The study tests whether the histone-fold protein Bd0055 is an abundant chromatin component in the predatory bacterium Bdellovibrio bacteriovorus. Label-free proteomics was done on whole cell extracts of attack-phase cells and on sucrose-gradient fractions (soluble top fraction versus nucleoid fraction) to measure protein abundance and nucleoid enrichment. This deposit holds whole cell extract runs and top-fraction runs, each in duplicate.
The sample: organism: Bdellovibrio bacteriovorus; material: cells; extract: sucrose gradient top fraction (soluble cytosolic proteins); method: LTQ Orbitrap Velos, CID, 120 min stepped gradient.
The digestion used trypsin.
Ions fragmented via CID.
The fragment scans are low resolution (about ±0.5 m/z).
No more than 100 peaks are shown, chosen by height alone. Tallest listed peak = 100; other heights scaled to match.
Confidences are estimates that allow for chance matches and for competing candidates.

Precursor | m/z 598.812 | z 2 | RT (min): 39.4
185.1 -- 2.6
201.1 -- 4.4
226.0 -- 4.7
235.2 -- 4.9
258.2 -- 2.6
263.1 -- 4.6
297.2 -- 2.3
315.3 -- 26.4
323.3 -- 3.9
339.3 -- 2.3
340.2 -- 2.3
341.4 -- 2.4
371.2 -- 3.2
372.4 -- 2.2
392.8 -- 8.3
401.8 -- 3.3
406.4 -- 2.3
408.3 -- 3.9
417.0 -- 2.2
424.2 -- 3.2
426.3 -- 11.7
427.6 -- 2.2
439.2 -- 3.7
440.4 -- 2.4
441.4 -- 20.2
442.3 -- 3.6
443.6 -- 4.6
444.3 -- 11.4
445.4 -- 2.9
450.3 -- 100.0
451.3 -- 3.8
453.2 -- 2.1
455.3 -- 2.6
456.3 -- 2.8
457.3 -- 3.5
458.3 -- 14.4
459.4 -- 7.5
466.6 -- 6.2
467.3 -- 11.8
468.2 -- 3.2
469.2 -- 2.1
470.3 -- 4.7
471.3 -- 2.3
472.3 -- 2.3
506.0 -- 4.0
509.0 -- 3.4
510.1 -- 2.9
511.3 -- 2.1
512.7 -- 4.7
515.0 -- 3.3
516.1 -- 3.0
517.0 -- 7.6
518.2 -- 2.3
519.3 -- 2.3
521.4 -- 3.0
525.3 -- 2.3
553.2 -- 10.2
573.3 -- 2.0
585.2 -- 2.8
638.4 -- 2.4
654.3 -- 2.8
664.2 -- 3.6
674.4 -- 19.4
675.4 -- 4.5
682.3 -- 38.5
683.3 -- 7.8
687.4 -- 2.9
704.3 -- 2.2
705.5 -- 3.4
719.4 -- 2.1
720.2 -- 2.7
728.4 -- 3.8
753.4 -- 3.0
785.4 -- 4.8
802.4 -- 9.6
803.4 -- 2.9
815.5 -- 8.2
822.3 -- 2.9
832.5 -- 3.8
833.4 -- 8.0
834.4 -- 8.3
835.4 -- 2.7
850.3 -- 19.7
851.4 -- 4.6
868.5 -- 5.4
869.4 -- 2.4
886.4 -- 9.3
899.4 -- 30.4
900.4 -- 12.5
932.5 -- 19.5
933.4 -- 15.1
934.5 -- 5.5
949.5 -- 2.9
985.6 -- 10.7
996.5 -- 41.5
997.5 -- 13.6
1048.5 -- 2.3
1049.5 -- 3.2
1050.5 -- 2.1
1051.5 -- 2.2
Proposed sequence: VTPPQTEEPAK (confident, 99%)
Modifications: none
Chemical formula: C52H85N13O19
Bond coverage: 7 of 10
Measured neutral mass: 1195.609 Da
Peak annotations:
y3 +PAK: 315.3
y4 +E: 444.3
y5 +E: 573.3
y6 +T: 674.4
y7 +Q: 802.4
y8 +P: 899.4
y8++: 450.3
y9 +P: 996.5
b7: 753.4
y3-H2O: 297.2
y4-H2O: 426.3
y7-NH3: 785.4
y7-H2O++: 392.8
y8-H2O++: 441.4
y4 13C: 445.4
y6 13C: 675.4
y7 13C: 803.4
y8 13C: 900.4
y9 13C: 997.5